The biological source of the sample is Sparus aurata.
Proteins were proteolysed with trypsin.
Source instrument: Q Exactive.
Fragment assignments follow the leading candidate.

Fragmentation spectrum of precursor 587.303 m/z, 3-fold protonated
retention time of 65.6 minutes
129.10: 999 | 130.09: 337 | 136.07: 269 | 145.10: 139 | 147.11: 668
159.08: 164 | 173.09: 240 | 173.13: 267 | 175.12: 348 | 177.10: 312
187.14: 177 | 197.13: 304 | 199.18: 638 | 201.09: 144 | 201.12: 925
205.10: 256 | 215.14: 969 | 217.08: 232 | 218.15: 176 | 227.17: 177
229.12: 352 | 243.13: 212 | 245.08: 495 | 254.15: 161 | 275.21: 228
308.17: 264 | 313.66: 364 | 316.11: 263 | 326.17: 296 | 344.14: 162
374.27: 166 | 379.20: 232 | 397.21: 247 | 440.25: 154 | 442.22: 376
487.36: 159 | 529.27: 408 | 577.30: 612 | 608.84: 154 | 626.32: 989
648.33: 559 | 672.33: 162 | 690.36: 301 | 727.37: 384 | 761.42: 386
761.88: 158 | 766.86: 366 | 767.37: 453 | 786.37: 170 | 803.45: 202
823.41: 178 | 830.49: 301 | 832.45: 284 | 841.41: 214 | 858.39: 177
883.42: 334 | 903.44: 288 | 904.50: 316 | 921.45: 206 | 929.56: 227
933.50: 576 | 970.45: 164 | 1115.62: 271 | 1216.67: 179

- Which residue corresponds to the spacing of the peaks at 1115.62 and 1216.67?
  Measured gap 101.05 versus residue mass 101.05: a match to threonine (T).

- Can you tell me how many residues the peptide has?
  Length: 16 residues.

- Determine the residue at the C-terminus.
  That is lysine (K).

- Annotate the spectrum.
  147.11 y1, 275.21 y2, 374.27 y3, 487.36 y4, 830.49 y7, 929.56 y8, 1115.62 y10, 1216.67 y11, 608.84 y11++, 229.12 b2, 344.14 b3, 129.10 y1-H2O, 130.09 y1-NH3, 201.12 a2

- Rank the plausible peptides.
  VEDEATGEVDDIIVKK
Certainty: 0.99